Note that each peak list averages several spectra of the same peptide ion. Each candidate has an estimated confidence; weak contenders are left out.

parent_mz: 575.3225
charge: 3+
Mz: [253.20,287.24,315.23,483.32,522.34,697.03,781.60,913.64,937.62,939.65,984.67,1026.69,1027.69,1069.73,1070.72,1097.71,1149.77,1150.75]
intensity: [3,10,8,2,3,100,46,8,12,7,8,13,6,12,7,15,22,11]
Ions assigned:
- 781.60: y7
- 937.62: y8 +R
- 1149.77: y10 +VL
- 697.03: y13++ +SGV
- 1097.71: b11
- 315.23: b3-NH3
- 1069.73: a11
- 1150.75: y10 M+1
Match: YPASGVVLRPGFIYGK (90%)
Modified residues: none | Calculated mass: 1722.9457 Da | Bonds covered: 5 of 15 | Residues the ladder does not order: Y1-A3, S4-V6, V7-L8, P10-G11, F12-K16

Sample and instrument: The material is from Zea mays. The fragments were produced by HCD. The fragment scans are low resolution (about ±0.5 m/z).